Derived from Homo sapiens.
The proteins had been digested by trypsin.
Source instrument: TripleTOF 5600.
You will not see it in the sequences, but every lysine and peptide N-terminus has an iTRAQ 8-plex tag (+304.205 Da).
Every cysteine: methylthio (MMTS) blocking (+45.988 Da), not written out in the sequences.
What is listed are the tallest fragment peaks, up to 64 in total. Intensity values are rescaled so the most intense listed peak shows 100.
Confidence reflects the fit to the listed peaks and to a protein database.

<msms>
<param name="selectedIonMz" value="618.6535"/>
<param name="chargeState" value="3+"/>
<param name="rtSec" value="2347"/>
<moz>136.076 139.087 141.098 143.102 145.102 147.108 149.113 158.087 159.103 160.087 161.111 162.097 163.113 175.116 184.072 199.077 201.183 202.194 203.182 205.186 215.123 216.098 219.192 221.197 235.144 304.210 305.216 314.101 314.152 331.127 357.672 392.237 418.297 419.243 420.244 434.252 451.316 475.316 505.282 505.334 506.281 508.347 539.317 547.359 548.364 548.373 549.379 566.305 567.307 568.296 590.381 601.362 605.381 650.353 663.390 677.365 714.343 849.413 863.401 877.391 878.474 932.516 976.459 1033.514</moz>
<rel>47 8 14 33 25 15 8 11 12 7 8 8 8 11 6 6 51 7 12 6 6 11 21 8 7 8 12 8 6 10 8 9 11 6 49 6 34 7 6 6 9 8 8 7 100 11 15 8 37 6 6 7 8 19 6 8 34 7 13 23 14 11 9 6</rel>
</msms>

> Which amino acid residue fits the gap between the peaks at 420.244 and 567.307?
The separation is 147.063, consistent with phenylalanine (F) at residue mass 147.068.

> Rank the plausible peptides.
DFM[Oxidation]YVSQDPK (confident, 99%)

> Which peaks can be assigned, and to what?
136.076 (Imm-Y), 392.237 (a1+), 420.244 (b1+), 451.316 (y1+), 539.317 (a2+), 548.373 (y2+), 567.307 (b2+), 663.390 (y3+), 714.343 (b3+), 849.413 (a4+), 877.391 (b4+), 878.474 (y5+), 976.459 (b5+)

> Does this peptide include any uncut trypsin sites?
No site was missed.

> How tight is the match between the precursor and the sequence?
The m/z calculates to 618.6570, so the error is -5.6 ppm.

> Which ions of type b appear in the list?
b1, b2, b3, b4 and b5.

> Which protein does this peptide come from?
Trifunctional enzyme subunit beta, mitochondrial (HADHB, P55084), residues 339 to 348.